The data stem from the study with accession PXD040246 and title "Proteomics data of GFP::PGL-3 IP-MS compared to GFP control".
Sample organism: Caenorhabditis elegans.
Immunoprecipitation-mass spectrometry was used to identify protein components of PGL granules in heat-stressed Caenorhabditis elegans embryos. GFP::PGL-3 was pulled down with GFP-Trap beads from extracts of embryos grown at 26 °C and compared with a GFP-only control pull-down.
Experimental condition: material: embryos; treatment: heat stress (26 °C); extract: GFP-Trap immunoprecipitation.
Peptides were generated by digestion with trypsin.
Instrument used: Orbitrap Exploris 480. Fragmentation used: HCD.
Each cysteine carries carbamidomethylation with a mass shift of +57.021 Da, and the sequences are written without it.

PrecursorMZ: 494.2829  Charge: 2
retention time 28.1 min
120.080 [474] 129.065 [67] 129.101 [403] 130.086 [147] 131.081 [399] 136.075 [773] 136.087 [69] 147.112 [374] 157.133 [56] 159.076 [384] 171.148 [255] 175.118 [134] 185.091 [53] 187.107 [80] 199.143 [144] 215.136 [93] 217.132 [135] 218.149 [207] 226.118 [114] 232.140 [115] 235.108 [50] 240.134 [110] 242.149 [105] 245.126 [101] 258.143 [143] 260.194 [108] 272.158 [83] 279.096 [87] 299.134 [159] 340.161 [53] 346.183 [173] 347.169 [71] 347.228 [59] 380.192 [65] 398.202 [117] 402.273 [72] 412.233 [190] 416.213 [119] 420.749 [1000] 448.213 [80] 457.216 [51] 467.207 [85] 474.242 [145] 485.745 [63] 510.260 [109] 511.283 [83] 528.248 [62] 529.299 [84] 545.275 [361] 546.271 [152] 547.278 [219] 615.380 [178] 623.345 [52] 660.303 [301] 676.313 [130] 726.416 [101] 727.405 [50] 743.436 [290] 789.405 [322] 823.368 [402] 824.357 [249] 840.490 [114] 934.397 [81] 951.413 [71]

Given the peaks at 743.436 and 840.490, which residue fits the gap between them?
The residue matching the gap of 97.054 is proline (P), residue mass 97.053.

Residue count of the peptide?
9 residues long.

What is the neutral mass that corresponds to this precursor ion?
First m/z − 1.00728, then × 2: 986.551 Da.

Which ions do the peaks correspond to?
147.112 y(1) | 218.149 y(2) | 402.273 y(4) | 615.380 y(6) | 743.436 y(7) | 840.490 y(8) | 420.749 y(8)^2+ | 245.126 b(2) | 129.101 y(1)-18 | 130.086 y(1)-17 | 726.416 y(7)-17 | 412.233 y(8)-17^2+ | 217.132 a(2) | 340.161 int. PQN | 623.345 int. PQNVAI | 120.080 imm F

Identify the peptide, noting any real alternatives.
FPQNVAIAK [0.99]

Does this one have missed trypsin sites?
None.